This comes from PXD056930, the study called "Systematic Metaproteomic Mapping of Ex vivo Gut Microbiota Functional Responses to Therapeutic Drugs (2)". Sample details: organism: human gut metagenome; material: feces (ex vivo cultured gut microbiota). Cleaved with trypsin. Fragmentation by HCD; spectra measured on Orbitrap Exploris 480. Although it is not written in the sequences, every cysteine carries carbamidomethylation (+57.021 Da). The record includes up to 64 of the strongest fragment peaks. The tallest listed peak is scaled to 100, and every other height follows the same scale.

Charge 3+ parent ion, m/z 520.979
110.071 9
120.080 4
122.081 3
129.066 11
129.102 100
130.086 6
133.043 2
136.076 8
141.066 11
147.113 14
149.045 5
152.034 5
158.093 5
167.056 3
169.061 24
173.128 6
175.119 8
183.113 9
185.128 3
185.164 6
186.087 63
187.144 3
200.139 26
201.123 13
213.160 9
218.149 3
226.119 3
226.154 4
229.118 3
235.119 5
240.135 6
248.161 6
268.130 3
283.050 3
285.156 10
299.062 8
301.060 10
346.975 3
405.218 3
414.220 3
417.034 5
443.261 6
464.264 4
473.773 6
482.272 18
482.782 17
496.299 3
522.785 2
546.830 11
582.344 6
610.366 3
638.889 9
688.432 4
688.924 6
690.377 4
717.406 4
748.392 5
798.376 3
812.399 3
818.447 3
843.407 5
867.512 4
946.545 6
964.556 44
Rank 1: GQVLAKPGSIKPHTK
Probability: 0.99
Elemental formula: C70H121N21O19
Intensity explained: 73%
Backbone bonds with an ion: 10 of 14
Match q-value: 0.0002
Order not shown by the fragments: G1-Q2, G8-I10, P12-H13
Identified fragments:
110.071 9 immonium H
120.080 4 none
122.081 3 none
129.066 11 none
129.102 100 y1-18
130.086 6 y1-17
133.043 2 none
136.076 8 none
141.066 11 none
147.113 14 y1
149.045 5 none
152.034 5 none
158.093 5 a2
167.056 3 none
169.061 24 b2-17
173.128 6 internal-SI-28
175.119 8 none
183.113 9 internal-SI-18
185.128 3 internal-LA
185.164 6 internal-VL-28
186.087 63 b2
187.144 3 none
200.139 26 internal-AK
201.123 13 internal-SI
213.160 9 internal-VL
218.149 3 none
226.119 3 none
226.154 4 internal-KP
229.118 3 none
235.119 5 internal-PH
240.135 6 none
248.161 6 y2
268.130 3 b3-17
283.050 3 none
285.156 10 b3
299.062 8 none
301.060 10 none
346.975 3 none
405.218 3 none
414.220 3 none
417.034 5 none
443.261 6 none
464.264 4 y4-18
473.773 6 y9-18^2
482.272 18 y4
482.782 17 y9^2
496.299 3 none
522.785 2 none
546.830 11 y10^2
582.344 6 y11^2
610.366 3 y5
638.889 9 y12^2
688.432 4 none
688.924 6 none
690.377 4 none
717.406 4 none
748.392 5 none
798.376 3 none
812.399 3 none
818.447 3 none
843.407 5 none
867.512 4 y8
946.545 6 y9-18
964.556 44 y9